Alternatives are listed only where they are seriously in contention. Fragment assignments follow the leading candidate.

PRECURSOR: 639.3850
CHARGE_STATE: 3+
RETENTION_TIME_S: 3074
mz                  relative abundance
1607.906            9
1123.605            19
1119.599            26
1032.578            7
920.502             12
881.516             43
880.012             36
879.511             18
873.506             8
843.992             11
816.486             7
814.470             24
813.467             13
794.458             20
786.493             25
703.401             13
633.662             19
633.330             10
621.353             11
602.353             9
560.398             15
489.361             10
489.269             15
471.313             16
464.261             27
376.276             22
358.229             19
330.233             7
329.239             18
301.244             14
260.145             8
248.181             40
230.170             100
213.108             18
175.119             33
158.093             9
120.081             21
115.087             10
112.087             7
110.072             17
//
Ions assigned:
376.276 y1 +K[+229.1629]
489.361 y2 +I
560.398 y3 +A
786.493 y5 +PE
794.458 y12 2+
329.239 b1 +[+229.1629]-V
489.269 b2 +C[+57.0215]
602.353 b3 +I
703.401 b4 +T
816.486 b5 +L
873.506 b6 +G
301.244 a1
112.087 imm R-NH3
230.170 whole tag
Putative IDs:
- [+229.1629]-VC[+57.0215]ITLGTRPEAIK[+229.1629] (confidence 99%)
Elemental formula: C79[13C]8H152N20[15N]2O23S
Share of listed intensity explained: 37%
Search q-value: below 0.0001
From protein: UDP-N-acetylglucosamine 2-epimerase (non-hydrolyzing) (Synpcc7942_0552, Q31QT5)
Position in protein: 8-20
Organism: Synechococcus elongatus
Observed mass: 1915.133 Da

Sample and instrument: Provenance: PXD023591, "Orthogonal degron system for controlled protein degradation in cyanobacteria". Species of origin: Synechococcus elongatus PCC 7942 = FACHB-805. Cleavage enzyme: trypsin.